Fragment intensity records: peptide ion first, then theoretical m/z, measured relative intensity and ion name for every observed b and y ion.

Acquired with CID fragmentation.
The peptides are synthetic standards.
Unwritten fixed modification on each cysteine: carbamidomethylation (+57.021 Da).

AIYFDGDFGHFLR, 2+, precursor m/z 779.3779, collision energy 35
288.203 4 y2
348.192 7 b3
435.271 12 y3
446.227 1 y7^2
474.738 5 y8^2
495.260 2 b4
532.251 6 y9^2
562.246 1 b10^2
572.330 7 y4
605.786 26 y10^2
610.287 5 b5
629.352 17 y5
635.780 1 b11^2
667.309 1 b6
687.317 100 y11^2
692.322 1 b12^2
743.859 5 y12^2
776.420 1 y6
782.336 1 b7
891.447 6 y7
929.404 3 b8
948.469 39 y8
986.425 2 b9
1063.496 32 y9
1123.484 9 b10
1210.564 20 y10
1270.553 4 b11
1373.627 12 y11
1383.637 6 b12
1486.711 1 y12

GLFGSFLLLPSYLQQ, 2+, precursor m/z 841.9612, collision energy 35
275.135 1 y2
375.203 1 b4
388.219 1 y3
462.235 1 b5
551.282 1 y4
609.303 3 b6
638.314 2 y5
722.387 5 b7
735.367 100 y6
835.471 1 b8
848.451 6 y7
948.555 82 b9
961.535 5 y8
1045.608 1 b10
1074.619 4 y9
1132.640 1 b11
1221.688 3 y10
1295.703 2 b12
1308.720 1 y11
1365.741 2 y12
1408.787 4 b13
1512.810 1 y13
1536.846 5 b14

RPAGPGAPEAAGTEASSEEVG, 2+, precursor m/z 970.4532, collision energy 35
304.150 1 y3
325.198 1 b3
382.220 1 b4
433.193 1 y4
452.735 1 b10^2
479.272 1 b5
516.765 1 b12^2
520.225 1 y5
536.294 1 b6
567.289 1 b13^2
607.257 12 y6
607.331 12 b7
631.810 1 b14^2
667.328 2 b15^2
678.294 2 y7
704.384 1 b8
710.844 2 b16^2
754.360 2 b17^2
807.337 2 y8
818.882 9 b18^2
833.426 7 b9
883.403 52 b19^2
904.464 7 b10
908.384 1 y9
932.937 100 b20^2
975.501 4 b11
1032.522 3 b12
1036.443 3 y11
1107.480 3 y12
1133.570 5 b13
1236.523 1 y13
1262.612 8 b14
1333.575 21 y14
1333.650 21 b15
1404.613 1 y15
1420.682 5 b16
1461.634 1 y16
1507.714 3 b17
1558.687 1 y17
1615.708 2 y18
1636.756 2 b18
1686.745 2 y19
1765.799 1 b19
1783.798 1 y20

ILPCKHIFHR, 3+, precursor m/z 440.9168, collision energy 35
156.593 1 y2^2
175.119 10 y1
227.175 100 b2
230.127 2 y3^2
286.669 15 y4^2
306.681 1 b5^2
312.178 6 y2
324.228 2 b3
355.198 12 y5^2
375.210 5 b6^2
419.246 13 y6^2
431.752 36 b7^2
459.246 23 y3
484.259 1 b4
499.261 12 y7^2
505.286 9 b8^2
572.330 10 y4
573.816 17 b9^2
604.329 40 y9^2
612.354 10 b5
709.389 15 y5
749.413 2 b6
837.484 3 y6
862.497 1 b7
997.515 1 y7
1009.565 1 b8

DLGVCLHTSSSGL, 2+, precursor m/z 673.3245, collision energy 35
189.123 1 y2
229.118 12 b2
276.155 6 y3
286.140 23 b3
363.187 5 y4
385.208 20 b4
398.195 1 b7^2
401.209 1 y8^2
450.219 3 y5
481.224 4 y9^2
492.234 1 b9^2
530.758 6 y10^2
535.750 2 b10^2
545.239 8 b5
551.267 13 y6
559.269 38 y11^2
579.266 10 b11^2
607.777 33 b12^2
615.811 25 y12^2
658.323 15 b6
688.326 19 y7
795.382 9 b7
801.410 19 y8
896.429 6 b8
961.441 100 y9
983.461 18 b9
1060.509 7 y10
1070.494 18 b10
1117.531 27 y11
1157.526 12 b11
1214.547 5 b12

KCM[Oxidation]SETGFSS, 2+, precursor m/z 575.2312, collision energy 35
193.082 24 y2
289.133 2 b2
340.150 4 y3
377.149 1 b6^2
397.172 12 y4
436.168 6 b3
479.194 25 b8^2
498.219 21 y5
522.710 100 b9^2
523.200 35 b4
627.262 2 y6
652.243 23 b5
714.294 5 y7
753.291 18 b6
810.312 13 b7
861.329 3 y8
957.380 92 b8
1021.360 1 y9
1044.412 4 b9

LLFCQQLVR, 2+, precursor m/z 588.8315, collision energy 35
175.119 3 y1
227.175 10 b2
258.169 1 y4^2
274.187 10 y2
322.198 1 y5^2
374.244 4 b3
387.271 9 y3
402.213 4 y6^2
475.747 100 y7^2
515.330 11 y4
532.289 12 y8^2
534.274 4 b4
643.389 19 y5
662.333 3 b5
790.392 4 b6
803.419 27 y6
903.476 7 b7
950.488 43 y7
1002.544 7 b8
1063.572 1 y8

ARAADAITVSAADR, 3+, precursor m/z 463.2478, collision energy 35
175.119 4 y1
181.095 1 y3^2
216.614 1 y4^2
228.146 1 b2
243.127 1 b5^2
260.130 4 y5^2
290.146 8 y2
299.183 1 b3
309.664 17 y6^2
335.188 12 b7^2
360.188 23 y7^2
361.183 58 y3
370.220 3 b4
385.711 21 b8^2
432.220 38 y4
435.246 43 b9^2
452.248 8 y9^2
478.762 31 b10^2
485.247 3 b5
514.280 21 b11^2
519.252 100 y5
545.280 2 y11^2
549.799 13 b12^2
556.284 10 b6
607.312 3 b13^2
618.321 18 y6
658.849 1 y13^2
669.368 23 b7
719.368 15 y7
770.416 12 b8
832.452 1 y8
869.484 2 b9
956.516 1 b10

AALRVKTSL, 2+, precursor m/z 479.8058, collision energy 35
143.081 4 b2
219.134 23 y2
256.166 2 b3
256.171 2 b5^2
274.176 1 y5^2
320.182 14 y3
320.219 14 b6^2
370.742 28 b7^2
408.769 18 y7^2
412.267 17 b4
414.259 31 b8^2
444.287 14 y8^2
448.277 14 y4
511.335 16 b5
547.345 7 y5
639.430 100 b6
703.446 7 y6
740.478 18 b7
816.530 9 y7
827.510 3 b8
887.567 1 y8

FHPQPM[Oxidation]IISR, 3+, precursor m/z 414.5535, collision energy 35
131.579 1 y2^2
143.071 1 b2^2
175.119 2 y1
188.121 3 y3^2
244.663 9 y4^2
255.627 1 b4^2
262.151 24 y2
285.135 23 b2
304.153 10 b5^2
318.181 1 y5^2
366.707 100 y6^2
375.235 66 y3
377.671 96 b6^2
382.187 6 b3
434.213 51 b7^2
479.263 38 y8^2
488.319 57 y4
490.755 14 b8^2
510.246 36 b4
534.271 2 b9^2
547.792 2 y9^2
607.299 2 b5
635.354 2 y5
732.407 3 y6
754.334 10 b6
867.418 5 b7

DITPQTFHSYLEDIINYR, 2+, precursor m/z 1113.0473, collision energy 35
330.166 1 b3
338.182 1 y2
427.219 1 b4
452.225 4 y3
514.246 1 b9^2
555.277 1 b5
565.309 5 y4
643.325 1 y10^2
652.320 1 b11^2
656.325 1 b6
678.393 19 y5
711.854 1 y11^2
774.354 1 b13^2
785.388 4 y12^2
793.420 9 y6
803.393 2 b7
835.912 4 y13^2
887.438 1 b15^2
899.942 1 y14^2
922.463 10 y7
940.452 13 b8
944.460 1 b16^2
948.468 100 y15^2
998.992 22 y16^2
1025.991 1 b17^2
1027.484 5 b9
1035.547 9 y8
1055.534 20 y17^2
1190.548 3 b10
1198.610 12 y9
1285.642 24 y10
1303.632 4 b11
1422.701 25 y11
1432.674 5 b12
1547.701 9 b13
1569.770 9 y12
1660.785 4 b14
1670.817 5 y13
1773.869 4 b15
1798.876 1 y14
1887.912 1 b16
1895.929 3 y15
1996.976 1 y16

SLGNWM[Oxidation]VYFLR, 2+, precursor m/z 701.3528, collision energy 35
201.123 3 b2
258.145 2 b3
288.203 18 y2
349.205 1 y5^2
372.188 9 b4
435.271 80 y3
515.763 29 y7^2
558.267 14 b5
572.784 16 y8^2
598.335 89 y4
601.295 100 y9^2
657.837 8 y10^2
697.403 14 y5
705.302 1 b6
804.371 16 b7
844.439 69 y6
967.434 18 b8
1030.518 50 y7
1114.503 8 b9
1144.561 8 y8
1201.582 55 y9
1227.587 12 b10
1314.666 1 y10

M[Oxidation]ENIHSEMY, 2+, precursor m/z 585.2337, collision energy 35
182.081 22 y1
277.085 3 b2
313.122 16 y2
321.139 1 b5^2
364.655 1 b6^2
391.128 3 b3
429.177 22 b7^2
442.164 5 y3
447.195 2 y7^2
494.697 100 b8^2
504.212 28 b4
511.716 2 y8^2
529.196 5 y4
641.271 8 b5
666.255 9 y5
728.303 5 b6
779.339 4 y6
857.346 37 b7
893.382 7 y7
988.386 49 b8
1022.425 1 y8